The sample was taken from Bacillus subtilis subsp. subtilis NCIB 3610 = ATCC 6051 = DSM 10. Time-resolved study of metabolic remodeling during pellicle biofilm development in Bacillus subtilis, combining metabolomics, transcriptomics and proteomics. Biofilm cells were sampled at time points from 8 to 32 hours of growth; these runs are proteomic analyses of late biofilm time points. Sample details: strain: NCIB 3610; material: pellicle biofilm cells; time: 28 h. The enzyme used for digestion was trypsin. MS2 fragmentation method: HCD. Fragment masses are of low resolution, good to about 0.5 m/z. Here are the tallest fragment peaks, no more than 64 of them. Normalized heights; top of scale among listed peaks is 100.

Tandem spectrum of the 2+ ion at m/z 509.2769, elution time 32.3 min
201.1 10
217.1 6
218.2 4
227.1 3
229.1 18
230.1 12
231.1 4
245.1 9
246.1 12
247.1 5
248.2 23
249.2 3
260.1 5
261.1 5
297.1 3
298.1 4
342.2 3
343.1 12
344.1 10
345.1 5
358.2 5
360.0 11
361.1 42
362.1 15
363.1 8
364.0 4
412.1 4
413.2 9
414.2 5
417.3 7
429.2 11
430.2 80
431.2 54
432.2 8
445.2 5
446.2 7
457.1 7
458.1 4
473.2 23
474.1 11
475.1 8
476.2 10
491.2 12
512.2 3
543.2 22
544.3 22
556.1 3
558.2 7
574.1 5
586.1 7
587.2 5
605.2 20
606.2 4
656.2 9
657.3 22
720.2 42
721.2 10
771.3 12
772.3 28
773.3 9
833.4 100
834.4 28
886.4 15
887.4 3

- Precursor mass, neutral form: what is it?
  The neutral mass is 1016.539 Da, from (m/z − 1.00728) × 2.

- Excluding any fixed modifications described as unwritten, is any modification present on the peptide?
  No modifications to list.

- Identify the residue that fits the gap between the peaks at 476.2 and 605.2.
  The gap amounts to 129.0; the matching residue is glutamate (E) at residue mass 129.0.

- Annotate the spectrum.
  248.2,y2
298.1,b3
343.1,y3-H2O
361.1,y3
413.2,b4
417.3,y7 2+
476.2,y4
605.2,y5
606.2,y5 iso1
657.3,b6
720.2,y6
721.2,y6 iso1
833.4,y7
834.4,y7 iso1

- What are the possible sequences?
  AILDEDITK
Match confidence: 0.99
Runners-up: -

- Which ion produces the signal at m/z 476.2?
  You are looking at y4 at m/z 476.2, which corresponds to the last 4 residues (DITK), charge 1+.

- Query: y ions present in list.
  y2, y3, y4, y5, y6 and y7.